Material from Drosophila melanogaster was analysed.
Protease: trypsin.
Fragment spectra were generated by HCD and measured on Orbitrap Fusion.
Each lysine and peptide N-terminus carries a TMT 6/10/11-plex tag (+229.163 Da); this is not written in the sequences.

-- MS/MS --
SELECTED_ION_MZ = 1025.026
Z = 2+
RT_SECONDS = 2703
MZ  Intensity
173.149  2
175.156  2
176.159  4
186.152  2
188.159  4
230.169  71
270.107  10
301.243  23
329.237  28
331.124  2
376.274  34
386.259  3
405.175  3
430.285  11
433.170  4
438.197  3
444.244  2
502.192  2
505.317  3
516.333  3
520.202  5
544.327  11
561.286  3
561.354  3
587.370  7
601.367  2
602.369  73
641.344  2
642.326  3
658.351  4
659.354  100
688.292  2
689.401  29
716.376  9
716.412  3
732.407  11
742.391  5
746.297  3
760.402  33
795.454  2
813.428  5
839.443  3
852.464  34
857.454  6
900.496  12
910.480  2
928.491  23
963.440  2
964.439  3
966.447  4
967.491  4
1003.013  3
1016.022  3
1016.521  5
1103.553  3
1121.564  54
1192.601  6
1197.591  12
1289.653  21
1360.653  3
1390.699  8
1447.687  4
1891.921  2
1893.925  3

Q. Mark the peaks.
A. [(376.274, "y1+"), (505.317, "y2+"), (602.369, "y3+"), (689.401, "y4+"), (852.464, "y5+"), (967.491, "y6+"), (1121.564, "y8+"), (561.286, "y8++"), (1192.601, "y9+"), (1289.653, "y10+"), (1390.699, "y11+"), (329.237, "b1+"), (430.285, "b2+"), (544.327, "b3+"), (659.354, "b4+"), (760.402, "b5+"), (857.454, "b6+"), (928.491, "b7+"), (1197.591, "b10+"), (1360.653, "b11+"), (1447.687, "b12+"), (1103.553, "y8-H2O+"), (641.344, "b4-H2O+"), (642.326, "b4-NH3+"), (742.391, "b5-H2O+"), (839.443, "b6-H2O+"), (910.480, "b7-H2O+"), (301.243, "a1+"), (516.333, "a3+"), (732.407, "a5+"), (900.496, "a7+"), (1016.022, "prec-H2O++"), (1016.521, "prec-NH3++"), (270.107, "internal-PGD"), (331.124, "internal-TND"), (433.170, "internal-PGDY"), (438.197, "internal-PAPGD"), (520.202, "internal-PGDYS"), (230.169, "whole tag")]

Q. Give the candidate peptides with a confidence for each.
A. VTNDTPAPGDYSPEK
Certainty: very high, 99%
Other candidates: none

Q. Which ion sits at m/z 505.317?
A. Ion y2+ is the peak at m/z 505.317: the last 2 residues (EK), charge 1+.